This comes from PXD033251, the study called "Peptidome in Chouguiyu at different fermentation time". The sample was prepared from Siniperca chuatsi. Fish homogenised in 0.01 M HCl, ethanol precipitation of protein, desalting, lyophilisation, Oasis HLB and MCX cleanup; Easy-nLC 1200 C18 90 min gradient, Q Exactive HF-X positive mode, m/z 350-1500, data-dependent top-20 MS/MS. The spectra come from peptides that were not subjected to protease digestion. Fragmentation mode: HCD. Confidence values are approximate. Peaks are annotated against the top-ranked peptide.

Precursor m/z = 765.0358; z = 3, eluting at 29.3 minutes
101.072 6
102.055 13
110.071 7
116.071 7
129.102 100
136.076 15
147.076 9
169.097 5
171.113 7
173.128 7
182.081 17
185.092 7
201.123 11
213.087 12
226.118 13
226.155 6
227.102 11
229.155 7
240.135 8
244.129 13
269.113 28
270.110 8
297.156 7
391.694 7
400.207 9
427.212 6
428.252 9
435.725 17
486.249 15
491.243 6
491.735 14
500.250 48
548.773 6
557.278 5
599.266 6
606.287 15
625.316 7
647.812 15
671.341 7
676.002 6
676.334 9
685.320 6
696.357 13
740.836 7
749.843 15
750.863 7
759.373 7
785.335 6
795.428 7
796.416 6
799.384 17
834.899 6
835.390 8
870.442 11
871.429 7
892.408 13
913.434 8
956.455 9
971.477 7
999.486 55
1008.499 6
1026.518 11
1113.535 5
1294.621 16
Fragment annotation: y1 +Y at 182.08; y2 +S at 269.11; y5 +DKI at 625.32; y6 +A at 696.36; y7 +V at 795.43; y12 at 1294.62; y12(2+) at 647.81; b5 at 671.34; b6(2+) +Q at 400.21; b7 +A at 870.44; b7(2+) at 435.73; b8 +E at 999.49; b8(2+) at 500.25; b9(2+) +P at 548.77; b10(2+) +D at 606.29; b12(2+) +GT at 685.32; b13(2+) +E at 749.84; b14(2+) +V at 799.38; b15(2+) +A at 834.90; b16(2+) +D at 892.41; b17(2+) +K at 956.46; b2-NH3 at 240.14; b6-NH3(2+) at 391.69; b7-NH3(2+) at 427.21; b8-H2O(2+) at 491.24; b8-NH3(2+) at 491.74; b13-H2O(2+) at 740.84; internal VA at 171.11; internal IS-CO at 173.13; internal PD-CO at 185.09; internal IS at 201.12; internal PD at 213.09; internal EP at 227.10; internal DK at 244.13; internal PDG at 270.11; internal ADKI at 428.25; internal PDGTEV at 599.27; imm. Q at 101.07; imm. E at 102.06; imm. Y at 136.08
Proposed sequence: KQREEQAEPDGTEVADKISY - almost certain, 99%
Theoretical neutral mass: 2292.0870 Da | Share of listed intensity explained: 65% | Cleavages seen: 14 of 19 | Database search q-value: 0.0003 | Observed mass: 2292.086 Da | Order not fixed by the main ion series: K1-E5, G11-T12